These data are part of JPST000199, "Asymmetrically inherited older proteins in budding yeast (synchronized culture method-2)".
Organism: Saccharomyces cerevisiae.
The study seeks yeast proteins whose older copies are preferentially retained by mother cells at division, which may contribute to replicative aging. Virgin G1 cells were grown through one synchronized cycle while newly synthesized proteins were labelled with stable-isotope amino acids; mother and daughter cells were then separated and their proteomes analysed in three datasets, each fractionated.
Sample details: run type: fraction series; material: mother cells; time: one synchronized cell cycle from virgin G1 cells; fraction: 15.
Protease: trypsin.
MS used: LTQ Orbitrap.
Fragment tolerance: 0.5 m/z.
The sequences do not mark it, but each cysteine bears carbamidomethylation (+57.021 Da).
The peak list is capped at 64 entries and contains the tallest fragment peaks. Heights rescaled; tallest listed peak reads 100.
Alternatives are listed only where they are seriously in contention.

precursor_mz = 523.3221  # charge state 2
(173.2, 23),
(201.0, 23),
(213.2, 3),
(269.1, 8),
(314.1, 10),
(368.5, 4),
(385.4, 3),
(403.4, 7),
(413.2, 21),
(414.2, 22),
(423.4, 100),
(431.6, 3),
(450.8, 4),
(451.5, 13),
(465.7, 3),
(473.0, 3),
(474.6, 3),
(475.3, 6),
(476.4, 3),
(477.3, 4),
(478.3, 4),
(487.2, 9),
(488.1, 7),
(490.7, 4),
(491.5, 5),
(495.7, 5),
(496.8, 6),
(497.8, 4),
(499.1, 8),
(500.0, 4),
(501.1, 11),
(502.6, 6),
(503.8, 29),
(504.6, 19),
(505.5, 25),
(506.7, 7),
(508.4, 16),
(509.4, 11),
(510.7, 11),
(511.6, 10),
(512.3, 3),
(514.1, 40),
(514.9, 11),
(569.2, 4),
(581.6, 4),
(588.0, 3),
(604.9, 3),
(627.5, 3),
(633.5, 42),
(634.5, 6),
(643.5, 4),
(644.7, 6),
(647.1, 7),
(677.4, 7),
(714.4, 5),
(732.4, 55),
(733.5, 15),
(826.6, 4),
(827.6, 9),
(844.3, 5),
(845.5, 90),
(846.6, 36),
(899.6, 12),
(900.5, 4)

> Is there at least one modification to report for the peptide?
Yes - a heavy SILAC label on K9.

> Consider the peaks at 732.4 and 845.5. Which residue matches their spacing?
The spacing of 113.1 matches leucine or isoleucine (L/I), whose residue mass is 113.1.

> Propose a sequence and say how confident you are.
TVIVTELHK[Label:13C(6)] (confident)

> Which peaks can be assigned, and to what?
* 403.4 = y3
* 633.5 = y5
* 732.4 = y6
* 845.5 = y7
* 423.4 = y7(2+)
* 201.0 = b2
* 314.1 = b3
* 413.2 = b4
* 714.4 = y6-18
* 414.2 = y7-18(2+)
* 173.2 = a2
* 514.1 = precursor-18(2+)
* 634.5 = y5 iso1
* 733.5 = y6 iso1
* 846.6 = y7 iso1

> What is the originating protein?
Phosphate metabolism protein 7 (PHM7, Q12252), residues 185 to 193.

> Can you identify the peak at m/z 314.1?
m/z 314.1 is assigned as b3, that is, the first 3 residues (TVI), charge 1+.

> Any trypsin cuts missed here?
No.

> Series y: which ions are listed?
y3, y5, y6 and y7.